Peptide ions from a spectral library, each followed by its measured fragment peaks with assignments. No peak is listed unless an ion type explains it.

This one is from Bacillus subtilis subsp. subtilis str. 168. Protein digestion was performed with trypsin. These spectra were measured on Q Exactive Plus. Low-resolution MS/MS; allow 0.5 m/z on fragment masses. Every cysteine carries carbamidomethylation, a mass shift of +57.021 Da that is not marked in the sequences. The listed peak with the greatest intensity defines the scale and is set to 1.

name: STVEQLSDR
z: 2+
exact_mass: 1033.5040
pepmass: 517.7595
peak_list:
  - mz: 158.1
    RelativeIntensity: 0.013
    assignment: "y1-NH3"
  - mz: 161.2
    RelativeIntensity: 0.015
    assignment: "a2"
  - mz: 175.2
    RelativeIntensity: 0.087
    assignment: "y1"
  - mz: 270.2
    RelativeIntensity: 0.182
    assignment: "b3-H2O"
  - mz: 288.2
    RelativeIntensity: 0.059
    assignment: "b3"
  - mz: 290.1
    RelativeIntensity: 0.189
    assignment: "y2"
  - mz: 309.7
    RelativeIntensity: 0.023
    assignment: "y5++"
  - mz: 377.2
    RelativeIntensity: 0.838
    assignment: "y3"
  - mz: 389.2
    RelativeIntensity: 0.054
    assignment: "a4"
  - mz: 399.2
    RelativeIntensity: 0.090
    assignment: "b4-H2O"
  - mz: 417.2
    RelativeIntensity: 0.125
    assignment: "b4"
  - mz: 423.7
    RelativeIntensity: 0.293
    assignment: "y7++"
  - mz: 474.3
    RelativeIntensity: 0.043
    assignment: "y8++"
  - mz: 490.3
    RelativeIntensity: 0.539
    assignment: "y4"
  - mz: 491.3
    RelativeIntensity: 0.138
    assignment: "y4 isotope"
  - mz: 527.2
    RelativeIntensity: 0.034
    assignment: "b5-H2O"
  - mz: 545.2
    RelativeIntensity: 0.058
    assignment: "b5"
  - mz: 600.4
    RelativeIntensity: 0.052
    assignment: "y5-H2O"
  - mz: 601.3
    RelativeIntensity: 0.077
    assignment: "y5-NH3"
  - mz: 618.4
    RelativeIntensity: 0.670
    assignment: "y5"
  - mz: 619.5
    RelativeIntensity: 0.051
    assignment: "y5 isotope"
  - mz: 640.3
    RelativeIntensity: 0.082
    assignment: "b6-H2O"
  - mz: 641.2
    RelativeIntensity: 0.044
    assignment: "b6-H2O isotope"
  - mz: 658.3
    RelativeIntensity: 0.197
    assignment: "b6"
  - mz: 659.4
    RelativeIntensity: 0.039
    assignment: "b6 isotope"
  - mz: 727.3
    RelativeIntensity: 0.040
    assignment: "b7-H2O"
  - mz: 729.4
    RelativeIntensity: 0.094
    assignment: "y6-H2O"
  - mz: 747.4
    RelativeIntensity: 1.000
    assignment: "y6"
  - mz: 748.4
    RelativeIntensity: 0.149
    assignment: "y6 isotope"
  - mz: 829.5
    RelativeIntensity: 0.026
    assignment: "y7-NH3"
  - mz: 846.5
    RelativeIntensity: 0.558
    assignment: "y7"
  - mz: 847.4
    RelativeIntensity: 0.074
    assignment: "y7 isotope"
Match confidence: 0.99